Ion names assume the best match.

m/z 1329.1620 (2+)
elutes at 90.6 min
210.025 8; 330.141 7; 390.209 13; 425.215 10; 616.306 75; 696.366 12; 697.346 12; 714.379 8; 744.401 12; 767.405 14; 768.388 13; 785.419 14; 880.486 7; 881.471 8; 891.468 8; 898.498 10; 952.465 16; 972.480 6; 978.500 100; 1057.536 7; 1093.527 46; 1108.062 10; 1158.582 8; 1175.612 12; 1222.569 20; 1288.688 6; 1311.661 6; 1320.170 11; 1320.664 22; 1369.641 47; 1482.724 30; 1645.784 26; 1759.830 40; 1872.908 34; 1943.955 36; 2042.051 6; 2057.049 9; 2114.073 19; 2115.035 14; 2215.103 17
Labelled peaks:
  390.209 y(4)
  616.306 y(6) +PE
  744.401 y(7) +K
  891.468 y(8) +F
  978.500 y(9) +S
  1093.527 y(10) +N[Deamidated]
  1222.569 y(11) +E
  1369.641 y(12) +F
  1482.724 y(13) +I
  1645.784 y(14) +Y
  1759.830 y(15) +N
  1872.908 y(16) +L
  1943.955 y(17) +A
  972.480 y(17)(2+)
  2057.049 y(18) +L
  2114.073 y(19) +G
  1057.536 y(19)(2+)
  2215.103 y(20) +T
  1108.062 y(20)(2+)
  330.141 b(4)
  714.379 b(8)
  785.419 b(9) +A
  898.498 b(10) +L
  1175.612 b(12) +NY
  1288.688 b(13) +I
  425.215 b(5)-H2O
  696.366 b(8)-H2O
  697.346 b(8)-NH3
  767.405 b(9)-H2O
  768.388 b(9)-NH3
  880.486 b(10)-H2O
  881.471 b(10)-NH3
  1158.582 b(12)-NH3
  1320.170 prec-H2O(2+)
  1320.664 prec-NH3(2+)
Top candidate: GGNTLTGLALNYIFEN[Deamidated]SFKPEAGSR (firm)
Molecular formula: C118H181N31O39; Theoretical neutral mass: 2656.3133 Da; Mass error: -1.4 ppm; Intensity explained: 94%; Cleavages seen: 17 of 24; Observed mass: 2656.309 Da; Order taken from the database: G1-T4, P20-E21, A22-R25

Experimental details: Sampled organism(s): Homo sapiens. Experimental condition: material: lung tissue; clinical group: lung adenocarcinoma tumor; method: nanoLC-MS/MS, Q Exactive Plus, data-dependent, label-free. Cleavage enzyme: trypsin. Fragmentation used: HCD.